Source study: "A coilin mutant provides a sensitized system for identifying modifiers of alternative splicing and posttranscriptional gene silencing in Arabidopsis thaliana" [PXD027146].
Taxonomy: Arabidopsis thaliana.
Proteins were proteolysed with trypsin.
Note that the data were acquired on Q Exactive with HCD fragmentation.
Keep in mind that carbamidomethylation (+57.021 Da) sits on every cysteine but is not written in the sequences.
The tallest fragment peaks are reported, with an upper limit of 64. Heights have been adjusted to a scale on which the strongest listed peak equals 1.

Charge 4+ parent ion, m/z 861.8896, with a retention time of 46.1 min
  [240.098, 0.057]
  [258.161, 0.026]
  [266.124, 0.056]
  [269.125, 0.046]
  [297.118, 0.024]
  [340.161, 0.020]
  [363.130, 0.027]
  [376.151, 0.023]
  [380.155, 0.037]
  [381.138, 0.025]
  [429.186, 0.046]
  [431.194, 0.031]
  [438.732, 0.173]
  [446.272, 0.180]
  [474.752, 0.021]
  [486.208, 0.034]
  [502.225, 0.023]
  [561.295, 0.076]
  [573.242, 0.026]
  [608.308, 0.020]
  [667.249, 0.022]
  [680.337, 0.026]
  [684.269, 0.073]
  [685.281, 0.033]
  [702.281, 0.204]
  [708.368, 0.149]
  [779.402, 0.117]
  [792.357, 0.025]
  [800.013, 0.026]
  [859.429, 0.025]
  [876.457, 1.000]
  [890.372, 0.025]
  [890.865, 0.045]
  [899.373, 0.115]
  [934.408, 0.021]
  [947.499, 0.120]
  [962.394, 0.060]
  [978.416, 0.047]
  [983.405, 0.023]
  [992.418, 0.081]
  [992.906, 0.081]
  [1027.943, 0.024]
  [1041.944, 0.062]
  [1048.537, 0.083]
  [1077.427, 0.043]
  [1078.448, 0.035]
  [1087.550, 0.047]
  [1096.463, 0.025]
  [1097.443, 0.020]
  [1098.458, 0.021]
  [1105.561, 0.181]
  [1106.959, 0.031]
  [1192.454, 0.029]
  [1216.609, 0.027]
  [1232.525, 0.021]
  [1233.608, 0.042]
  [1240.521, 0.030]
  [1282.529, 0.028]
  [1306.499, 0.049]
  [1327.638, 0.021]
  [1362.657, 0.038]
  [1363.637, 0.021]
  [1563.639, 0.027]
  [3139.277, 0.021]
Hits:
  AHGYGSEPYDDNKFSEWVEQGTAPAFDASLR, 0.99
PTMs: none
Formula: C153H214N40O52
Monoisotopic mass: 3443.5331 Da
Precursor mass error: -1.1 ppm
Matched intensity: 81%
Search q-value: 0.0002
Observed mass: 3443.529 Da
Order not fixed by the main ion series: A1-G3, P8-Y9, K13-E16, A28-R31
Labelled peaks: 876.457: y8+ | 702.281: b7+ | 1105.561: y11+ | 446.272: y4+ | 438.732: y8++ | 708.368: y6+ | 947.499: y9+ | 779.402: y7+ | 899.373: b16++ | 1048.537: y10+ | 992.418: b17++ | 561.295: y5+ | 684.269: b7-H2O+ | 1041.944: b18++ | 962.394: b9+ | 266.124: b3+ | 1306.499: b12+ | 1087.550: y11-H2O+ | 429.186: b4+ | 890.865: b16-NH3++ | 1077.427: b10+ | 1233.608: y12+ | 1362.657: y13+ | 486.208: b5+ | 431.194: int(PAFD) | 1240.521: b22-H2O++ | 1192.454: b11+ | 1563.639: b14-H2O+ | 1216.609: y12-NH3+ | 573.242: b6+ | 859.429: y8-NH3+ | 890.372: b16-H2O++ | 983.405: b17-H2O++ | 376.151: int(PYD) | 934.408: a9+ | 1363.637: y24-NH3++ | 608.308: y12-H2O++